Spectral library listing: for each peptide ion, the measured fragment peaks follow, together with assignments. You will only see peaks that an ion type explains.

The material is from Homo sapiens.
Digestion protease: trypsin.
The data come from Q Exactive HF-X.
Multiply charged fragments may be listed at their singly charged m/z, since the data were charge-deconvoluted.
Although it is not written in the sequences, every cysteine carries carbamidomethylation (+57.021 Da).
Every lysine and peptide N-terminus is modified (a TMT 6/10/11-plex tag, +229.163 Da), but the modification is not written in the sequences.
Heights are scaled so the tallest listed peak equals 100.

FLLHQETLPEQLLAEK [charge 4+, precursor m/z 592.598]
101.071 23 immonium Q
110.071 10 immonium H
227.103 16 PE internal
230.171 70 cleaved tag
355.162 22 PEQ internal
376.277 100 y1
505.319 27 y2
576.357 43 y3
603.408 11 b3
689.441 12 y4
740.467 16 b4
868.526 17 b5
997.569 28 b6
1080.606 66 b7-H2O
1098.617 39 b7
1193.691 24 b8-H2O
1211.702 23 b8
Assignment confidence: near certain